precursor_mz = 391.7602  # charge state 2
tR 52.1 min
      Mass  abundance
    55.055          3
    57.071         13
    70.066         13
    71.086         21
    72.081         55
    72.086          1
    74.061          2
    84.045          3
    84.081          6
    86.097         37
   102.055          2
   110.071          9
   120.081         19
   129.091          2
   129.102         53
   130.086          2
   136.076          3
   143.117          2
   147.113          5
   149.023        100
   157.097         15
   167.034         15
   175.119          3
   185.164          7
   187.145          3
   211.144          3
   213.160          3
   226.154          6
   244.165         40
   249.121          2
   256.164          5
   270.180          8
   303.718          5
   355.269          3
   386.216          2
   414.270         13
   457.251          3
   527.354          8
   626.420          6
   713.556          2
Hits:
  GVVLGLPK (99%)
Precursor mass error: -0.4 ppm
Explained intensity: 56%
Backbone bonds with an ion: 5 of 7
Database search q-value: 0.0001
Residues whose order the peaks leave open: G1-V2, G5-L6
Labelled peaks:
* 72.081 = Imm-V
* 129.102 = a2
* 244.165 = y2
* 86.097 = Imm-L/I
* 157.097 = b2
* 70.066 = Imm-P
* 414.270 = y4
* 527.354 = y5
* 270.180 = int. VLG
* 185.164 = int. VL-CO
* 84.081 = Imm-K-NH3
* 626.420 = y6
* 226.154 = y2-H2O
* 147.113 = y1
* 256.164 = b3
* 211.144 = int. LP
* 213.160 = int. VL
* 130.086 = y1-NH3

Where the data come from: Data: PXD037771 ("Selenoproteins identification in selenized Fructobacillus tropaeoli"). Taxon: Fructobacillus tropaeoli. Peptides were generated by digestion with trypsin. Instrument used: Q Exactive HF. Fragmentation used: HCD.